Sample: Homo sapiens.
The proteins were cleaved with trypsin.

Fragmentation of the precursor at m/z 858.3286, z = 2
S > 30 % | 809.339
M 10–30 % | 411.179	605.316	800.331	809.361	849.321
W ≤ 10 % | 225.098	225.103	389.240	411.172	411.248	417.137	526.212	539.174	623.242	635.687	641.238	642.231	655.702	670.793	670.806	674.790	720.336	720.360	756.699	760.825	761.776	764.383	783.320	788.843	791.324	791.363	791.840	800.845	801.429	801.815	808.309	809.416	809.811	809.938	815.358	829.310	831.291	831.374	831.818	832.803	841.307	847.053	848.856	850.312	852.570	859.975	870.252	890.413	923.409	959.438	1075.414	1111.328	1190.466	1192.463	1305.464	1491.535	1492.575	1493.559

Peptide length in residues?
It contains 14 residues.

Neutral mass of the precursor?
Subtract 1.00728 from the m/z and multiply the result by 2: 1714.643 Da.

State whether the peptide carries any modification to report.
Modified: yes (phosphorylation on S8).

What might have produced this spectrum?
SHWDDSTS[+79.9663]DSELEK (0.90)

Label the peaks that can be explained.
{"y3": 389.24, "y5": 605.32, "y6": 720.34, "y9": 1075.41, "y10": 1190.47, "y11": 1305.46, "y12": 1491.54, "b2": 225.10, "b3": 411.18, "b4": 526.21, "b5": 641.24, "b7": 829.31, "b9": 1111.33, "y8-H3PO4": 890.41, "parent-H3PO4++": 809.34, "parent-H2O++": 849.32, "internal-WDD": 417.14}

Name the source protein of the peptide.
Microtubule-associated protein 1A (MAP1A, P78559), residues 2099 to 2112.

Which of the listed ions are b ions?
b2, b3, b4, b5, b7 and b9.

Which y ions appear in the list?
y3, y5, y6, y9, y10, y11 and y12.